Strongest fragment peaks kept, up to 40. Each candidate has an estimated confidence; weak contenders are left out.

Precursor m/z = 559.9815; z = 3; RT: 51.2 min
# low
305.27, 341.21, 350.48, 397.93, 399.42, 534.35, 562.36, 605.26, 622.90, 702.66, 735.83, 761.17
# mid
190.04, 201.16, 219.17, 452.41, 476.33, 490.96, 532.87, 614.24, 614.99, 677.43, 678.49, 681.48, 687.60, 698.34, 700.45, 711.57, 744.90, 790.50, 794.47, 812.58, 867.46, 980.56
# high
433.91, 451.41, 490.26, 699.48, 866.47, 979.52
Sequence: (+42.01)-M(+15.99)DEK(+304.21)LFTK(+304.21)
Certainty: 99%
PTMs: acetylation on the N-terminus, oxidation on M1, an iTRAQ 8-plex tag on K4 and an iTRAQ 8-plex tag on K8 | Formula: C61[13C]14H124N16[15N]2O22S | Precursor error: -2.5 ppm | Cleavages seen: 6 of 7 | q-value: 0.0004 | Neutral mass: 1676.923 Da | Stretches of unproven order: F6-T7
Fragment assignments: 451.41: y1, 699.48: y3, 350.48: y3^2, 812.58: y4, 622.90: y5^2, 687.60: y6^2, 744.90: y7^2, 190.04: b1, 866.47: b4, 433.91: b4^2, 979.52: b5, 490.26: b5^2, 614.24: b7^2, 534.35: y2-H2O, 681.48: y3-H2O, 397.93: y4-H2O^2, 452.41: y1 13C, 700.45: y3 13C, 867.46: b4 13C, 980.56: b5 13C

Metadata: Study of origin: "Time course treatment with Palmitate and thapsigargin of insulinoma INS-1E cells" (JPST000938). The biological material was derived from Rattus rattus. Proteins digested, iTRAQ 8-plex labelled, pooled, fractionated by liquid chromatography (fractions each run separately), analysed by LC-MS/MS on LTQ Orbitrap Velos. Sample conditions: material: INS-1E insulinoma cells; strain: INS-1E. Digest: trypsin. Instrument: LTQ Orbitrap Velos (fragmentation by CID). Fragment tolerance: 0.5 m/z.